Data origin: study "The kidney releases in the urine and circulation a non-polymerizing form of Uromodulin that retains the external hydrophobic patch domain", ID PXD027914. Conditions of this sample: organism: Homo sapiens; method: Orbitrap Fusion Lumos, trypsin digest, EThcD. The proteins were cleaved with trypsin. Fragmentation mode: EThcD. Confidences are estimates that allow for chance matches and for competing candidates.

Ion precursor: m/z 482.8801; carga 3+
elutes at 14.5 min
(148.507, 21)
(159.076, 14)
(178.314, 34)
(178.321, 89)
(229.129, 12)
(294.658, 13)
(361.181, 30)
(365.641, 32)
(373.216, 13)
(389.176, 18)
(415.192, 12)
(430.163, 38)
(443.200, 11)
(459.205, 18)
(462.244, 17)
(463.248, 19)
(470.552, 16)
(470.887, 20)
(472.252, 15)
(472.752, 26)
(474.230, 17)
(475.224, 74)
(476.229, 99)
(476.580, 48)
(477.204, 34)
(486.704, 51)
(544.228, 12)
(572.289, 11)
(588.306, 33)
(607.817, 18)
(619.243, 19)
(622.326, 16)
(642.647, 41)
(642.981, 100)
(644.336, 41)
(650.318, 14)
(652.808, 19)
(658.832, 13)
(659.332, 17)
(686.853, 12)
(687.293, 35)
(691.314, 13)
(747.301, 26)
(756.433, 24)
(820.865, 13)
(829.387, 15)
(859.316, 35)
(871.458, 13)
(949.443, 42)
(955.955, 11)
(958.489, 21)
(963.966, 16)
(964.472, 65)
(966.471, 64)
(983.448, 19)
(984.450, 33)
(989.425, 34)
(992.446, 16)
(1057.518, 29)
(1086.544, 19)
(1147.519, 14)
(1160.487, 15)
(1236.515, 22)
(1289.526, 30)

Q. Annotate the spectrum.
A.
y5^2+ 294.658
y3 361.181
b6^2+ 365.641
z7^2+ 415.192
b7^2+ 430.163
z4 459.205
y4 475.224
precursor-NH3^3+ 477.204
b8^2+ 486.704
z5 572.289
y5 588.306
c5 619.243
z11^2+ 687.293
c6 747.301
z7 829.387
b7 859.316
c8 989.425
z8 992.446
c10 1160.487
z10 1236.515
c11 1289.526

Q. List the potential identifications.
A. GHEDYQEINGER
P(correct): 0.99

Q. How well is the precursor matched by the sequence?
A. m/z (calc) = 482.8797; error = +0.9 ppm.

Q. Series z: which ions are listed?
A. z4, z5, z7, z8, z10 and z11.

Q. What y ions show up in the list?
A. y3, y4 and y5.